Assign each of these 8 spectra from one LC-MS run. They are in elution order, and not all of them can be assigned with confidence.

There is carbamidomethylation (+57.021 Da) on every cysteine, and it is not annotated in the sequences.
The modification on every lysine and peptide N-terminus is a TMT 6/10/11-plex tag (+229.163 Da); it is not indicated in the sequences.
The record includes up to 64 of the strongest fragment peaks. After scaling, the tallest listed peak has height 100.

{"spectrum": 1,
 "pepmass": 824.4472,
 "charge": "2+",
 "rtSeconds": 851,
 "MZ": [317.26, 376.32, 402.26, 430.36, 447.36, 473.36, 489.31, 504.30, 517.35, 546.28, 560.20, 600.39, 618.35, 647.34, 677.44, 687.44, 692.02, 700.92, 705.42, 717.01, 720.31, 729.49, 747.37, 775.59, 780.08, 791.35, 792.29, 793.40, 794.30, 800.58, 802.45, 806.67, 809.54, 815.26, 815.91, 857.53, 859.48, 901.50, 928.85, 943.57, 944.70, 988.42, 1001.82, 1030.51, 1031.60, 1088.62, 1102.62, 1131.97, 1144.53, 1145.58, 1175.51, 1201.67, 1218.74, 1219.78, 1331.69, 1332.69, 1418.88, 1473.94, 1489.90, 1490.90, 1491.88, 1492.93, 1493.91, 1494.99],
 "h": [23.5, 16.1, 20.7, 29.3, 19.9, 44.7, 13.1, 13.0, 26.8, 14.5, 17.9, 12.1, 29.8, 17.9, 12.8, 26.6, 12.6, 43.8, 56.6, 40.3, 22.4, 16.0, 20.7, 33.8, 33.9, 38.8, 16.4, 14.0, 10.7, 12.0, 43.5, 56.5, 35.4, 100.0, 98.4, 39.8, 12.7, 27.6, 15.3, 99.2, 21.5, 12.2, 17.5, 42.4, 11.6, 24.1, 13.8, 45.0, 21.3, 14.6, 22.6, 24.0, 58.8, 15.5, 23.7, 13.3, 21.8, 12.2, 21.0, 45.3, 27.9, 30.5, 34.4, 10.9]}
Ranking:
#1 SLSTSPVSNVSNAR | 99%
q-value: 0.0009
Peaks accounted for: 815.26 -> precursor-H2O²⁺ | 943.57 -> y(9) | 1218.74 -> y(12) | 705.42 -> b(5) | 802.45 -> b(6) | 1030.51 -> y(10) | 618.35 -> b(4) | 430.36 -> b(2) | 901.50 -> b(7) | 517.35 -> b(3) | 687.44 -> b(5)-H2O | 1201.67 -> b(10) | 1331.69 -> y(13) | 317.26 -> b(1) | 944.70 -> y(9) iso1 | 747.37 -> y(7) | 402.26 -> a(2) | 447.36 -> y(4) | 1219.78 -> y(12) iso1 | 546.28 -> y(5) | 1102.62 -> b(9) | 1332.69 -> y(13) iso1 | 489.31 -> a(3) | 677.44 -> a(5) | 1473.94 -> b(13) | 600.39 -> b(4)-H2O | 1031.60 -> y(10) iso1

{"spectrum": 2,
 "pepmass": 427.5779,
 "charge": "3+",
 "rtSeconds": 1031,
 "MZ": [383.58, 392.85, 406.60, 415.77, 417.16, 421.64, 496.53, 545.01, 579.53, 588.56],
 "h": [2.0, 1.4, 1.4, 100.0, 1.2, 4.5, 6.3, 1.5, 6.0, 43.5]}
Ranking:
#1 VLGQLHGGPSS | 30%
Peaks accounted for: 588.56 -> b(10)²⁺ | 496.53 -> b(8)²⁺ | 579.53 -> b(10)-H2O²⁺ | 421.64 -> precursor-H2O³⁺

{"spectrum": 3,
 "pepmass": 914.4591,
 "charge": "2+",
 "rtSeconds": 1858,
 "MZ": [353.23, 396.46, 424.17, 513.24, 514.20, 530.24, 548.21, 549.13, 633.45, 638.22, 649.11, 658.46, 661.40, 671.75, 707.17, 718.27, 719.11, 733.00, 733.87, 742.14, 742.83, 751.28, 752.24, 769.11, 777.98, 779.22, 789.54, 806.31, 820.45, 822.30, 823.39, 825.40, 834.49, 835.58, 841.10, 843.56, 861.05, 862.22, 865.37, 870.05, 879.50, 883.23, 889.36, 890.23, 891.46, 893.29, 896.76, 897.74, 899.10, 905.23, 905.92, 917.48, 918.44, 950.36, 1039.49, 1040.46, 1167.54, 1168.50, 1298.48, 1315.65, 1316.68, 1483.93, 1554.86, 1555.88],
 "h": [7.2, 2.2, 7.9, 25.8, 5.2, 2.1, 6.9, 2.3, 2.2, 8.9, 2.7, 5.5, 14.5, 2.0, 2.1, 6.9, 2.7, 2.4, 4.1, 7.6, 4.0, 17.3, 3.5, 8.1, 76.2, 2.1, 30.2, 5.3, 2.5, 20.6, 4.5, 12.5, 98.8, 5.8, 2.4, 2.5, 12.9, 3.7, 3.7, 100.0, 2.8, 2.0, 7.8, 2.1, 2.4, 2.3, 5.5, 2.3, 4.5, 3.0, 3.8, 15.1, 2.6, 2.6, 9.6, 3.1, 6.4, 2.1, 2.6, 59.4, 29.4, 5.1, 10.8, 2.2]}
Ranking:
#1 CGTLGAQPDGEPAALAA | 99%
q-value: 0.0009
Peaks accounted for: 1315.65 -> b(11) | 789.54 -> b(6) | 1316.68 -> b(11) iso1 | 513.24 -> y(6) | 917.48 -> b(7) | 661.40 -> b(4) | 1554.86 -> b(14) | 1039.49 -> y(11) | 889.36 -> a(7) | 718.27 -> b(5) | 548.21 -> b(3) | 1167.54 -> y(13) | 514.20 -> y(6) iso1 | 1040.46 -> y(11) iso1 | 719.11 -> b(5) iso1 | 918.44 -> b(7) iso1 | 1298.48 -> b(11)-NH3 | 549.13 -> b(3) iso1 | 893.29 -> y(10)-H2O | 633.45 -> a(4) | 1555.88 -> b(14) iso1 | 530.24 -> b(3)-H2O

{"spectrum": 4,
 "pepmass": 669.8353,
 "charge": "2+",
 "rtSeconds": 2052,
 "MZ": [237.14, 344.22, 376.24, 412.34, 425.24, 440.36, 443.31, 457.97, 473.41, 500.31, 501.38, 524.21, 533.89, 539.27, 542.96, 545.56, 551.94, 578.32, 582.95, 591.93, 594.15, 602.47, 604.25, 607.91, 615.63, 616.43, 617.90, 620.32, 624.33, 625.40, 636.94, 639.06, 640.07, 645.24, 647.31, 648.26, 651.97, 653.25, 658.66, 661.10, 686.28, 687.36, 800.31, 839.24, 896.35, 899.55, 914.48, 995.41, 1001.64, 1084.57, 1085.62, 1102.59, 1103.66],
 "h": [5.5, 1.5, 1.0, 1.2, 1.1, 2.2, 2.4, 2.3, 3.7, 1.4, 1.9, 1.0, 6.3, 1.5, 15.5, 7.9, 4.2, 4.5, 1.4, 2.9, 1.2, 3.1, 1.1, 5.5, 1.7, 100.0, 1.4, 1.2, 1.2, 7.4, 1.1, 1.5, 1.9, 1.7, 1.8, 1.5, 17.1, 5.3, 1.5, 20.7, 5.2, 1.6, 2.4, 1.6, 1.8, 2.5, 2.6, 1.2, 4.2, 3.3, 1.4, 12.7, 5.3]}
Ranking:
#1 NVGWNNSTFA | 99%
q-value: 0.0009
Peaks accounted for: 661.10 -> precursor-H2O²⁺ | 1102.59 -> b(8) | 237.14 -> y(2) | 1103.66 -> b(8) iso1 | 653.25 -> y(6) | 686.28 -> b(4) | 1001.64 -> b(7) | 1084.57 -> b(8)-H2O | 914.48 -> b(6) | 443.31 -> b(2) | 800.31 -> b(5) | 687.36 -> b(4) iso1

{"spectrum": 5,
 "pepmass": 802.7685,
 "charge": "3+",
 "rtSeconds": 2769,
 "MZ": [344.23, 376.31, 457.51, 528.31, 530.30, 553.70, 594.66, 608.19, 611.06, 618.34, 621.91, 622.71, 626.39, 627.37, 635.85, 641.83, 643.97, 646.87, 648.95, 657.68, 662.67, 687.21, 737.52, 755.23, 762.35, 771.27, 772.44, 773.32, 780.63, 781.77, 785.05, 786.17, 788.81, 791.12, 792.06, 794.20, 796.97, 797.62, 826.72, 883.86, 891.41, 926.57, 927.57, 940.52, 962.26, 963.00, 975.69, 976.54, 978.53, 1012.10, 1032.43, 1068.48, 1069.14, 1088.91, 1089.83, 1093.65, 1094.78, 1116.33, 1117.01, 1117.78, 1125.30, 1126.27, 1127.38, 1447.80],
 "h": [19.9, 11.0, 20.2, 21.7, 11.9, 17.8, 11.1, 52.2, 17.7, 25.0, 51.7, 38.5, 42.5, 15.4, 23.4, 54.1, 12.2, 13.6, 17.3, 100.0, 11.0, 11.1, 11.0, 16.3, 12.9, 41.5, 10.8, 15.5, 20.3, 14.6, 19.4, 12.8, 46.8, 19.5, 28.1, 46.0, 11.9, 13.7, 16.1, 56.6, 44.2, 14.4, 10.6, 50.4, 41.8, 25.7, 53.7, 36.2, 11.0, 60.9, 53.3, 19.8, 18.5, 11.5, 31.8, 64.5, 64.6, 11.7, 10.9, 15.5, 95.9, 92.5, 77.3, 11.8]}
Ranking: none found

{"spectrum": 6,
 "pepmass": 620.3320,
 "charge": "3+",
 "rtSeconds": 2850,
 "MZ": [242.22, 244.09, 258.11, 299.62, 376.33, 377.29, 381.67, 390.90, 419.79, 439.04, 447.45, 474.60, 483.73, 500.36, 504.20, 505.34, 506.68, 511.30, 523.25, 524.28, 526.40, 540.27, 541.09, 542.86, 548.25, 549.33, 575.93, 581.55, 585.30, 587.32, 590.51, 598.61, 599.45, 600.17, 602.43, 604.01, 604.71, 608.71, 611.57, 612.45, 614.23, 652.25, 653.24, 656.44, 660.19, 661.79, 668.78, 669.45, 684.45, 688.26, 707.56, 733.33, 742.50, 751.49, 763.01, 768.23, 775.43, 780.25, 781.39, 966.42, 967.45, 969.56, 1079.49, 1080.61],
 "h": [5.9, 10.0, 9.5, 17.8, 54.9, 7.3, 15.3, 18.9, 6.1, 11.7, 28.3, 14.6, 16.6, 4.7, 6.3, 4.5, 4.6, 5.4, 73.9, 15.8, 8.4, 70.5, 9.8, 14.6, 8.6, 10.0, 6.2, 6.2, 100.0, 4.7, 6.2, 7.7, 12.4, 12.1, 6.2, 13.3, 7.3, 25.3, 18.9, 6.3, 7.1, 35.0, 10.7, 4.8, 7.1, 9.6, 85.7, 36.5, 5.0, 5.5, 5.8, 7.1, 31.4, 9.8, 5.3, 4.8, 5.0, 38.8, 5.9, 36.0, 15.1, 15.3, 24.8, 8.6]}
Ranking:
#1 MFDQSQIQEFK | 99%
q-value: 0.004
Peaks accounted for: 668.78 -> b(9)²⁺ | 523.25 -> y(2) | 540.27 -> b(7)²⁺ | 376.33 -> y(1) | 780.25 -> y(4) | 966.42 -> b(6) | 652.25 -> y(3) | 742.50 -> b(10)²⁺ | 447.45 -> y(5)²⁺ | 1079.49 -> b(7) | 390.90 -> y(4)²⁺ | 483.73 -> b(6)²⁺ | 524.28 -> y(2) iso1 | 967.45 -> b(6) iso1 | 474.60 -> b(6)-H2O²⁺ | 653.24 -> y(3) iso1 | 751.49 -> b(4) | 1080.61 -> b(7) iso1 | 377.29 -> y(1) iso1 | 419.79 -> b(5)²⁺ | 781.39 -> y(4) iso1 | 511.30 -> y(6)²⁺

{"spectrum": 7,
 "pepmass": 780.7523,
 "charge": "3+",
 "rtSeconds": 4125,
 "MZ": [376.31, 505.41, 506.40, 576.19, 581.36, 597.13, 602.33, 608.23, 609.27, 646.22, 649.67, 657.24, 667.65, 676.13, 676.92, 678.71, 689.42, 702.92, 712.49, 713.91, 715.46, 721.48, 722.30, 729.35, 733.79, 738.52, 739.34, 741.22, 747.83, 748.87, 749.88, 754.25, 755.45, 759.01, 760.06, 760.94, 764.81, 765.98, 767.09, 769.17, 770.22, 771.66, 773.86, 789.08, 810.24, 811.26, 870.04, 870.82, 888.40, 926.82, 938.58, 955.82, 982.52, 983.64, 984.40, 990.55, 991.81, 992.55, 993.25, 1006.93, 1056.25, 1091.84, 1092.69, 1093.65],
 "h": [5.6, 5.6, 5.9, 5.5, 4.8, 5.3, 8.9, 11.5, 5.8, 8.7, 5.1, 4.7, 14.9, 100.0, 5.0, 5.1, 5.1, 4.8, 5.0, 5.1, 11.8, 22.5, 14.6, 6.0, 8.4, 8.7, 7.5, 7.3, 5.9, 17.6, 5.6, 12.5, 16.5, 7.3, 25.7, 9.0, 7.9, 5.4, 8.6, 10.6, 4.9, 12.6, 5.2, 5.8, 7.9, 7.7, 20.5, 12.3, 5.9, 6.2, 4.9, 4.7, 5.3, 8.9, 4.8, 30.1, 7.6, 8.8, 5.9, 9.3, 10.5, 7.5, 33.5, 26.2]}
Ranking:
#1 GSYAIPGDCGPPLSDLLK + a sodium ion in place of a proton (+21.982 Da) (site open) | 40%
Peaks accounted for: 676.13 -> y(10)²⁺ | 990.55 -> b(8) | 721.48 -> b(5) | 870.04 -> b(15)²⁺ | 748.87 -> b(13)-H2O²⁺ | 608.23 -> b(4) | 602.33 -> y(3) | 733.79 -> y(11)²⁺ | 609.27 -> b(4) iso1 | 376.31 -> y(1)

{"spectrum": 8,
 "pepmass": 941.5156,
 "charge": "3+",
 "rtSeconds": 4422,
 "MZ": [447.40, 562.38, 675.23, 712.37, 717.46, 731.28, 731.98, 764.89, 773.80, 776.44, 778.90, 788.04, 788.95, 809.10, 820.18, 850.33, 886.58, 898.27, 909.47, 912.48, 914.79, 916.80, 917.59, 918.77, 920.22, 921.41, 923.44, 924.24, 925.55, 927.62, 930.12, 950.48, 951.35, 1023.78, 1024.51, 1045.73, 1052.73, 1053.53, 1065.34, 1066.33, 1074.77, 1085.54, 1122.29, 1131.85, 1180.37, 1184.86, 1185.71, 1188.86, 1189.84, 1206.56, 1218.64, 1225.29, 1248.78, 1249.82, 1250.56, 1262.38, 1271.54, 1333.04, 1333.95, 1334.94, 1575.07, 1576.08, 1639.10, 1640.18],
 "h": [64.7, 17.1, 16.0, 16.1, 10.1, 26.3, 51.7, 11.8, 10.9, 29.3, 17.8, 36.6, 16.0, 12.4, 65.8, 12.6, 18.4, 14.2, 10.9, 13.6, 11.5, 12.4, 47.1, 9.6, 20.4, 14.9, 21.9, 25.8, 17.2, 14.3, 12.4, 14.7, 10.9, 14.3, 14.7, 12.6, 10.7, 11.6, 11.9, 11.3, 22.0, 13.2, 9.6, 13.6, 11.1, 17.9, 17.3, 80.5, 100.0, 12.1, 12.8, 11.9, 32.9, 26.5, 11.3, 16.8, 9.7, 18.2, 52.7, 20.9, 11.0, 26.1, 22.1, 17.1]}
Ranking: no confident match

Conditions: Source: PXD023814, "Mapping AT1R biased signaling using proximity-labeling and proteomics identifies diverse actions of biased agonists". The biological material was derived from Homo sapiens. Sample details: material: cells (streptavidin-enriched proximity-labeled proteins); genotype: doxycycline-inducible AT1R-APEX overexpression; extract: biotin-streptavidin enrichment; method: TMT multiplexed labeling, Orbitrap. Proteins were proteolysed with trypsin. Ions fragmented via CID. Fragment m/z values are accurate only to about 0.5.